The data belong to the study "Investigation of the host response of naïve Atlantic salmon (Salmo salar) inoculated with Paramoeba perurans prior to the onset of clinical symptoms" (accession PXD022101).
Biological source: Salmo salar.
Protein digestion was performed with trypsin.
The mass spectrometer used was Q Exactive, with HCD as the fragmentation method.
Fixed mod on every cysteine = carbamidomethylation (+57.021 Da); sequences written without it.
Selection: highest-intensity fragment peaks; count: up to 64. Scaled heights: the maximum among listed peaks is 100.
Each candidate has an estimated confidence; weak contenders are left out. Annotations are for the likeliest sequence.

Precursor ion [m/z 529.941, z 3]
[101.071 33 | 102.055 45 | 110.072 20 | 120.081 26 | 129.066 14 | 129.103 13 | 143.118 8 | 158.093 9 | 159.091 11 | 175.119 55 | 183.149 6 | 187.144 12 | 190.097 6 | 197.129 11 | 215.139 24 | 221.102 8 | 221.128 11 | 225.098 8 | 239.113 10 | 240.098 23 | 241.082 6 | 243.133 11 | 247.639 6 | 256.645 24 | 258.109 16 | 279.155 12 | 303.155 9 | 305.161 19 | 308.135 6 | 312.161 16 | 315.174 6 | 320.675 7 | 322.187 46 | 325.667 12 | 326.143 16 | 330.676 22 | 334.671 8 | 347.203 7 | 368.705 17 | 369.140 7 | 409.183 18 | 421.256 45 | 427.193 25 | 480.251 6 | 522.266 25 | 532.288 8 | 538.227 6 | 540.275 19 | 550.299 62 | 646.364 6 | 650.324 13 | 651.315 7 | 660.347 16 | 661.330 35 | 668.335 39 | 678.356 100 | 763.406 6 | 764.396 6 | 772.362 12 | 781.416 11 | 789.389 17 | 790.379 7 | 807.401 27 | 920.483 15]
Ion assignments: 175.119 (y_1) | 322.187 (y_2) | 421.256 (y_3) | 550.299 (y_4) | 678.356 (y_5) | 807.401 (y_6) | 920.483 (y_7) | 326.143 (b_3) | 427.193 (b_4) | 540.275 (b_5) | 668.335 (b_6) | 334.671 (b_6(2+)) | 781.416 (b_7) | 158.093 (y_1-NH3) | 305.161 (y_2-NH3) | 532.288 (y_4-H2O) | 660.347 (y_5-H2O) | 661.330 (y_5-NH3) | 330.676 (y_5-H2O(2+)) | 789.389 (y_6-H2O) | 790.379 (y_6-NH3) | 308.135 (b_3-H2O) | 409.183 (b_4-H2O) | 522.266 (b_5-H2O) | 650.324 (b_6-H2O) | 651.315 (b_6-NH3) | 325.667 (b_6-H2O(2+)) | 763.406 (b_7-H2O) | 764.396 (b_7-NH3) | 187.144 (int(TI-CO)) | 197.129 (int(TI-H2O)) | 215.139 (int(TI)) | 221.102 (int(HT-H2O)) | 225.098 (int(SH)) | 239.113 (int(HT)) | 240.098 (int(EQ-H2O)) | 243.133 (int(LE)) | 258.109 (int(EQ)) | 101.071 (imm Q) | 102.055 (imm E) | 110.072 (imm H) | 120.081 (imm F)
Interpretation: TSHTIQLEQEVFR
How sure: 0.99
Modifications: none; Molecular formula: C69H110N20O23; Cleavages seen: 10 of 12; Organism: Salmo salar; Precursor neutral mass: 1586.801 Da; Order not fixed by the main ion series: T1-H3